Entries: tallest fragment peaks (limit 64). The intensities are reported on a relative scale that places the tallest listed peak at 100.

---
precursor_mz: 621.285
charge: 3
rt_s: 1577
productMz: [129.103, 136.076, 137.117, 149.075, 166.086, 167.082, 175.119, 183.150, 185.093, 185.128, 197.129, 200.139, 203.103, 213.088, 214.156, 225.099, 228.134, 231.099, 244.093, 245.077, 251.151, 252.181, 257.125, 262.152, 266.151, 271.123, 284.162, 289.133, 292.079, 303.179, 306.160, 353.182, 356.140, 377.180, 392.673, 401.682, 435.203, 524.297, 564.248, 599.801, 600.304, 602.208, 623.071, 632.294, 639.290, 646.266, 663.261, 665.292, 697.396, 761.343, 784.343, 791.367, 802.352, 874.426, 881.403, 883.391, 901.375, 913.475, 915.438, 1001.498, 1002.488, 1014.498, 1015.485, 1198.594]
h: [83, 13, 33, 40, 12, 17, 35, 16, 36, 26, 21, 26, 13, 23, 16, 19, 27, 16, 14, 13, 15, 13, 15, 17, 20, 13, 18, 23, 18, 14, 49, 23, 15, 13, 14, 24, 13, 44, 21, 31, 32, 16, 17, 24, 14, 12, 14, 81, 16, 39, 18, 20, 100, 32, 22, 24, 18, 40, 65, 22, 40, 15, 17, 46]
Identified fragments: {"y1+": 175.119, "PSV-H2O internal": 266.151, "PSV internal": 284.162, "y2-NH3+": 289.133, "b2+": 292.079, "y2+": 306.160, "y6-H2O++": 392.673, "y6++": 401.682, "y3+": 435.203, "y4+": 564.248, "y10++": 599.801, "y10++ M+1": 600.304, "b5+": 663.261, "y5+": 665.292, "y6-H2O+": 784.343, "y6+": 802.352, "y7+": 915.438, "y8+": 1014.498, "y10+": 1198.594}
Candidates:
* MC(+57.02)KQDPSVLHTEEMR isolated at M+1 (very likely)
Modifications: carbamidomethylation on C2; Molecular formula: C75H125N23O26S3; Theoretical neutral mass: 1859.8328 Da; Bond coverage: 10 of 14; Measured neutral mass: 1860.833 Da (M+1 peak); Residues whose order the peaks leave open: M1-C2, K3-D5, P6-S7

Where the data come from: Organism: Homo sapiens. Recorded for this sample: material: cultured colon cancer cells; method: Q Exactive LC-MS/MS; extract: non-enriched peptides. Cleavage enzyme: trypsin. The method of fragmentation was HCD.